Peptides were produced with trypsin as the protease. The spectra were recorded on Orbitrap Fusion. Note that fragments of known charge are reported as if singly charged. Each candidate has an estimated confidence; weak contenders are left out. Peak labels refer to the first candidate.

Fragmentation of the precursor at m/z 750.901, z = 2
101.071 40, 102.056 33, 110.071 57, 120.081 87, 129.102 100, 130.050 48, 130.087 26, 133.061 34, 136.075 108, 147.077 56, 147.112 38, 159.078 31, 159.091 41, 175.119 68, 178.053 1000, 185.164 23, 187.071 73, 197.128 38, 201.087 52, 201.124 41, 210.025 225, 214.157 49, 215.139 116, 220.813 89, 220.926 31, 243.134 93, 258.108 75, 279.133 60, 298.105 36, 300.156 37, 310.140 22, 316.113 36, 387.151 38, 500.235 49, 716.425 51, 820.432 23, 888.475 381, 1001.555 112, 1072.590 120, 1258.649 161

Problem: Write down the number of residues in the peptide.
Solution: Number of residues: 14.

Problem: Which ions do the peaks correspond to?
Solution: immonium E at 102.056, y1+ at 175.119, a2+ at 215.139, b2+ at 243.134, int. GEA at 258.108, b3+ at 300.156, int. EGE at 316.113, int. EGEA at 387.151, b5+ at 500.235, y6+ at 716.425, y8+ at 888.475, y9+ at 1001.555, y10+ at 1072.590, y12+ at 1258.649

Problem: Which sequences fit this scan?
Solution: IEGEAIGDSEIVIR [0.99]

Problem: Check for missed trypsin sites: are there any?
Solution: None.

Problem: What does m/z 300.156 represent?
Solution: m/z 300.156 is labelled b3+, which refers to the first 3 residues (IEG), charge 1+.

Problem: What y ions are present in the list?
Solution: y1, y6, y8, y9, y10 and y12.

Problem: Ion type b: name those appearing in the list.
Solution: b2, b3 and b5.